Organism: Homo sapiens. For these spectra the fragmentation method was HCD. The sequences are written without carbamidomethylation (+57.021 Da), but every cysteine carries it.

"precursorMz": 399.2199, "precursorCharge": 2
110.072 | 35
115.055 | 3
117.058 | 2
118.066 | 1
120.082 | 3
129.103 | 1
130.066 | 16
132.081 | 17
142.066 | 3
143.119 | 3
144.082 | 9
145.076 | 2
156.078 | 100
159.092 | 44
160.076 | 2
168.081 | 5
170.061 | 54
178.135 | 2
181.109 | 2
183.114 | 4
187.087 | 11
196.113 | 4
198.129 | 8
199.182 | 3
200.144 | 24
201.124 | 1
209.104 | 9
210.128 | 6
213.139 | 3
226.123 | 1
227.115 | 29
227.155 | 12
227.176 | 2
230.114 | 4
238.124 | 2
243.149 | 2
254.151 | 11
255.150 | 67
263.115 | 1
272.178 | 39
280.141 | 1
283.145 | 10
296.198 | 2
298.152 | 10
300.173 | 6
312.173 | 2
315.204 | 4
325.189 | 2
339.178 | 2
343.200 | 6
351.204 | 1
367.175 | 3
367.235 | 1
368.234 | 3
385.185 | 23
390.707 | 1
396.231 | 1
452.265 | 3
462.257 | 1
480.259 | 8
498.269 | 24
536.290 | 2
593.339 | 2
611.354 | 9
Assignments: 156.078 (y(1) +H), 227.115 (y(2) +A), 298.152 (y(3) +A), 385.185 (y(4) +S), 498.269 (y(5) +L), 611.354 (y(6) +L), 300.173 (b(2) +WL), 209.104 (y(2)-H2O), 280.141 (y(3)-H2O), 367.175 (y(4)-H2O), 480.259 (y(5)-H2O), 593.339 (y(6)-H2O), 272.178 (a(2)), 390.707 (p-NH3^2), 183.114 (LS-H2O internal), 199.182 (LL-CO internal), 201.124 (LS internal), 227.176 (LL internal), 230.114 (SAA internal), 343.200 (LSAA internal), 110.072 (Imm-H), 159.092 (Imm-W)
Leading candidate: WLLSAAH
ID confidence: 98%
Modified residues: none
Molecular formula: C38H56N10O9
Monoisotopic mass: 796.4232 Da
Backbone bonds with an ion: 6 of 6
Neutral mass: 796.425 Da